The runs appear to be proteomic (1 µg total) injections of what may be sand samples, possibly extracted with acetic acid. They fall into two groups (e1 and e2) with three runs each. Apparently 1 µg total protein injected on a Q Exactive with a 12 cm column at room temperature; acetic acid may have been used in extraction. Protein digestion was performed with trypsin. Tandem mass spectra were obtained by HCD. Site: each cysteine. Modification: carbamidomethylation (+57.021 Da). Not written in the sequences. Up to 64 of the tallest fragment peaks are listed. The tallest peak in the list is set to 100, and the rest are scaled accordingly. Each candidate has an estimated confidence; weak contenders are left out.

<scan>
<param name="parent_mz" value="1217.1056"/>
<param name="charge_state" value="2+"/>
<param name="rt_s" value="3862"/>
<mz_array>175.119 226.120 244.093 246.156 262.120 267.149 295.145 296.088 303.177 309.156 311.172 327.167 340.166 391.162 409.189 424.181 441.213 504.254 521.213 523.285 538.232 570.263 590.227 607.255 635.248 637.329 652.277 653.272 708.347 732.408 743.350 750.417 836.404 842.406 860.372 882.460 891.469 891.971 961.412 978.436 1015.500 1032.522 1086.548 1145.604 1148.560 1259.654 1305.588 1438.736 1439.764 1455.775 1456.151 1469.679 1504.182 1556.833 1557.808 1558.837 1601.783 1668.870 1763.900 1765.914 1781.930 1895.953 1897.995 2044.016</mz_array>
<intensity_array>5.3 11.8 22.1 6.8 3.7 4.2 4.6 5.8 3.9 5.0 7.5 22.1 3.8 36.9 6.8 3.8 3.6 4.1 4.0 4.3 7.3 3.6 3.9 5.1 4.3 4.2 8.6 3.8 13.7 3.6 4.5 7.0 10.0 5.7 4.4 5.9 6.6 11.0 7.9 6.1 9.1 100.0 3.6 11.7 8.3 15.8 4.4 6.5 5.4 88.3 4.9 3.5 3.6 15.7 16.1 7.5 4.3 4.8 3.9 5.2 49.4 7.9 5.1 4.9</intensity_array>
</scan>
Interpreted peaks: [(175.119, "y1"), (246.156, "y2"), (303.177, "y3"), (504.254, "y5"), (708.347, "y7"), (836.404, "y8"), (1032.522, "y10"), (1145.604, "y11"), (1259.654, "y12"), (1455.775, "y14"), (1556.833, "y15"), (1781.930, "y17"), (891.469, "y17²⁺"), (1895.953, "y18"), (244.093, "b2"), (391.162, "b3"), (538.232, "b4"), (652.277, "b5"), (978.436, "b8"), (1015.500, "y10-NH3"), (1438.736, "y14-NH3"), (1763.900, "y17-H2O"), (882.460, "y17-H2O²⁺"), (1086.548, "y20-H2O²⁺"), (635.248, "b5-NH3"), (860.372, "b7-NH3"), (961.412, "b8-NH3"), (226.120, "int(PQ)"), (262.120, "int(FN)"), (267.149, "int(FF-CO)"), (295.145, "int(FF)"), (309.156, "int(PQT-H2O)"), (311.172, "int(PVN)"), (327.167, "int(PQT)"), (409.189, "int(FFN)"), (441.213, "int(NPQT)"), (637.329, "int(PQTPVN)"), (891.971, "y17²⁺ M+1")]
Proposed peptides:
* NEFFNPQTPVNIPVQGFSNGAR (confidence 99%)
Modified residues: none
Formula: C109H161N31O33
Precursor mass error: +3.8 ppm
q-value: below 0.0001
Precursor neutral mass: 2432.197 Da
Residues the ladder does not order: N1-E2, P6-Q7, P9-V10, P13-V14, G16-F17, S18-N19